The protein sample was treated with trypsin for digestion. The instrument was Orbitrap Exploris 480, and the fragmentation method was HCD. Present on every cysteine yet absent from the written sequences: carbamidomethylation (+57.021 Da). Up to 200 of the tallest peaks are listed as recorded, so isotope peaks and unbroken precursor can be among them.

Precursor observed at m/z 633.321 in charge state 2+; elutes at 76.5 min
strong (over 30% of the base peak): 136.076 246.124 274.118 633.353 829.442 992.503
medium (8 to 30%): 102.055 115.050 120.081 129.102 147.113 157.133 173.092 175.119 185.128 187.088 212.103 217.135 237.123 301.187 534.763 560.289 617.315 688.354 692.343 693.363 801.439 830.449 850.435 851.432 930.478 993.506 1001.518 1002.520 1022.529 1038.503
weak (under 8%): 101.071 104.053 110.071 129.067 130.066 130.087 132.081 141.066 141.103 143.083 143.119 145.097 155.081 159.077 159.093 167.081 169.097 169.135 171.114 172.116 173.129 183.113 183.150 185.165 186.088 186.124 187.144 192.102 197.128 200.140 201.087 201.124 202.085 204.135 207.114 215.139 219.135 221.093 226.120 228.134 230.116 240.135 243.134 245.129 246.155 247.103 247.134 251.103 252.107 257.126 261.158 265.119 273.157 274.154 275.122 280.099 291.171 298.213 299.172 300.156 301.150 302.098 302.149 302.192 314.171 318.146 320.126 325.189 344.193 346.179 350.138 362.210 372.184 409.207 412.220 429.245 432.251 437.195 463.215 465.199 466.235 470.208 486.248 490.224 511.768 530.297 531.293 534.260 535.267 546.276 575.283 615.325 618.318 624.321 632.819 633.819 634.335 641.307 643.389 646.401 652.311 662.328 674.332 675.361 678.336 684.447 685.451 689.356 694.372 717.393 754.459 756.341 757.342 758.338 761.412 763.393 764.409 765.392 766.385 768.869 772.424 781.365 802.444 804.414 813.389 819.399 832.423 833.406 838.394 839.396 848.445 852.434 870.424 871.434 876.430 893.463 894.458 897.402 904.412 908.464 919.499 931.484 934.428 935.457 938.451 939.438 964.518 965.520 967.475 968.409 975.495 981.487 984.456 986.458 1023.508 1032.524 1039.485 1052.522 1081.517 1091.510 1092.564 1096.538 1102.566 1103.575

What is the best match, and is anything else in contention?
{"YTAELAANWAR": "good"}

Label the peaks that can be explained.
imm. E (102.055) | imm. Y (136.076) | imm. W (159.093) | y1 (175.119) | a2 (237.123) | y2 (246.155) | b2 (265.119) | b3-H2O (318.146) | b4 (465.199) | y4 (546.276) | y5 (617.315) | y5 M+1 (618.318) | y6 (688.354) | y6 M+1 (689.356) | y7 (801.439) | y7 M+1 (802.444) | y8 (930.478) | y8 M+1 (931.484) | y9 (1001.518) | y9 M+1 (1002.520) | b10 (1091.510) | y10 (1102.566) | y10 M+1 (1103.575)
Probable second peptide in the scan: SWYGELTQPGK [z=2] - y1 (147.113) | y2 (204.135) | b2 (274.118) | y3 (301.187) | y4 (429.245) | y5 (530.297) | y7 (772.424) | y8 (829.442) | y9 (992.503)